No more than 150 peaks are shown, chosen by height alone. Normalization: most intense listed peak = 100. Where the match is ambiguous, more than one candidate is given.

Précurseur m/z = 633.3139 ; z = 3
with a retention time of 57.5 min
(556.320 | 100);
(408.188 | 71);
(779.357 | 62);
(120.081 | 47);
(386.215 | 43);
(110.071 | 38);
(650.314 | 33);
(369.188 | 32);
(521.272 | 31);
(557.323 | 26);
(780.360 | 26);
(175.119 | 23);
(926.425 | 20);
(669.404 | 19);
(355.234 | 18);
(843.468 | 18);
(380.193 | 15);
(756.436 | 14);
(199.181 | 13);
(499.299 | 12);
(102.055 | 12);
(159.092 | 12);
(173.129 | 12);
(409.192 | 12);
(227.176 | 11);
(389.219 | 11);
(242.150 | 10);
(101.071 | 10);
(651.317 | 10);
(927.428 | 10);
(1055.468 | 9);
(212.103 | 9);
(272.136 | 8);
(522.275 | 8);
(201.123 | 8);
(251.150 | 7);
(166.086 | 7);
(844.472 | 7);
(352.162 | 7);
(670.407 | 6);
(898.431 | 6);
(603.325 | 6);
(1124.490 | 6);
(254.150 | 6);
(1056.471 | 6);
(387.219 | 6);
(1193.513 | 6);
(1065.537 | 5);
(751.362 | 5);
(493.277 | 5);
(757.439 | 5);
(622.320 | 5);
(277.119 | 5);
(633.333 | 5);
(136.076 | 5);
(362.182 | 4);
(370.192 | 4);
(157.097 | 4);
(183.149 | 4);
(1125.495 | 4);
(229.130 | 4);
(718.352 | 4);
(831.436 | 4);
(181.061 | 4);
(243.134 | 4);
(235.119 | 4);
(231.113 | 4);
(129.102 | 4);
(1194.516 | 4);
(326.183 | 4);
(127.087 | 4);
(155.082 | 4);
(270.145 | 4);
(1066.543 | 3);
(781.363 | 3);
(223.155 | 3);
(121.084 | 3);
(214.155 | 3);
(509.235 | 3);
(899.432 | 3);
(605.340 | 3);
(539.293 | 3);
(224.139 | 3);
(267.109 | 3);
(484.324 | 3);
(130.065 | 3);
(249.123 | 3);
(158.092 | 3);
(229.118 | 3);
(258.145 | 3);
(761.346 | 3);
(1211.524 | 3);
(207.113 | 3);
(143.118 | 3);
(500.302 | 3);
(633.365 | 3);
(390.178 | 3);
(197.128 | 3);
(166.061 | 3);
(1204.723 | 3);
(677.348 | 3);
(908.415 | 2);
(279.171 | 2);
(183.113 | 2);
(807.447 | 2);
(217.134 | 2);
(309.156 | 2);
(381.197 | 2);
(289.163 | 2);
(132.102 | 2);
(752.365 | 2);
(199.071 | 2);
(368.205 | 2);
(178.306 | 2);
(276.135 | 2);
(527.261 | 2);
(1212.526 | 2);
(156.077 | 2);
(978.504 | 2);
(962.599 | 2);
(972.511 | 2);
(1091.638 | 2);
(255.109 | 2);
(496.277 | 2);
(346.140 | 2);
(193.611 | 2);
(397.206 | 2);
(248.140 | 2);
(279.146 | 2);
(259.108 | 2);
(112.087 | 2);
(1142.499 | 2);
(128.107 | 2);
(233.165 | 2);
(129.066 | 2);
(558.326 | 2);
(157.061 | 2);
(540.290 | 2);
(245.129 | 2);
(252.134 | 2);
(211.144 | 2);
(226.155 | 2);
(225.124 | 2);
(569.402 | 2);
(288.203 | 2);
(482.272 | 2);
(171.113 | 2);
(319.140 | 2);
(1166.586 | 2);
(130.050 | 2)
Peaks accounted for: -
Top hit: unidentified
Neutral mass: 1896.920 Da

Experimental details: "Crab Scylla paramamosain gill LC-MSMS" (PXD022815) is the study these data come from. The sample was prepared from Scylla paramamosain. Enzymatic digestion was performed using trypsin. These are HCD spectra acquired on Orbitrap Fusion Lumos.